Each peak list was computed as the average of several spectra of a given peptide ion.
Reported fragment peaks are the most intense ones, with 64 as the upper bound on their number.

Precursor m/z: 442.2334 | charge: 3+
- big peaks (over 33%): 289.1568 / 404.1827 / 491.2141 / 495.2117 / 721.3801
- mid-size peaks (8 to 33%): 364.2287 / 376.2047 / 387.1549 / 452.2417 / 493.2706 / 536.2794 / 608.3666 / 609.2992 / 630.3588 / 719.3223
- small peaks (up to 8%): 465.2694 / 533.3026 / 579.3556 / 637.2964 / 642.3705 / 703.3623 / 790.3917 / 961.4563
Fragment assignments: 721.3801 b_6, 491.2141 y_4, 289.1568 y_2, 495.2117 int(HELD), 404.1827 y_3, 719.3223 y_6, 364.2287 b_3, 493.2706 b_4, 452.2417 b_8-H2O²⁺, 387.1549 y_3-NH3, 465.2694 a_4, 703.3623 b_6-H2O, 961.4563 y_8
Plausible peptides: {"LLHELDLSN(+0.98)NR": "fairly confident"}
Modifications: deamidation on N9
Chemical formula: C56H93N17O20
Calculated monoisotopic mass: 1323.6783 Da
Order not shown by the fragments: L1-H3, N10-R11

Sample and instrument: The specimen is from Zea mays. Fragment ions were generated by CID.